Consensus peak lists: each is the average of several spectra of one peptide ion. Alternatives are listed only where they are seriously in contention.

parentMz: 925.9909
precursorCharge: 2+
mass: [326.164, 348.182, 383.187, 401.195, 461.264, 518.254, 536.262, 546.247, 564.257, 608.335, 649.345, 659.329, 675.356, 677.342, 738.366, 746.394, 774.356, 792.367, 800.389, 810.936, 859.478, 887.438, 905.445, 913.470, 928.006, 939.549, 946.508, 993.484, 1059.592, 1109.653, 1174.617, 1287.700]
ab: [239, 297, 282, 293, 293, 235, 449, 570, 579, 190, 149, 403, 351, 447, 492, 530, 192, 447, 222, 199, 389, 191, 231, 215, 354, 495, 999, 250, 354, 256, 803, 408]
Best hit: ETLGYIDISLADVISNK
Probability: 99%
Elemental formula: C82H135N19O29
Cleavages seen: 11 of 16
Order not fixed by the main ion series: E1-T2, L3-G4, D12-V13, S15-K17
Matched peaks: y3+ +SNK 348.182 | y4+ +I 461.264 | y6+ +DV 675.356 | y7+ +A 746.394 | y8+ +L 859.478 | y9+ +S 946.508 | y10+ +I 1059.592 | y11+ +D 1174.617 | y12+ +I 1287.700 | y15++ +LGY 810.936 | b4+ 401.195 | b5+ +Y 564.257 | b6+ +I 677.342 | b7+ +D 792.367 | b8+ +I 905.445 | b3-H2O+ 326.164 | b4-H2O+ 383.187 | b5-H2O+ 546.247 | b6-H2O+ 659.329 | b7-H2O+ 774.356 | b8-H2O+ 887.438 | a5+ 536.262 | a6+ 649.345

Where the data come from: The biological source of the sample is Zea mays. Precursor fragmentation: CID.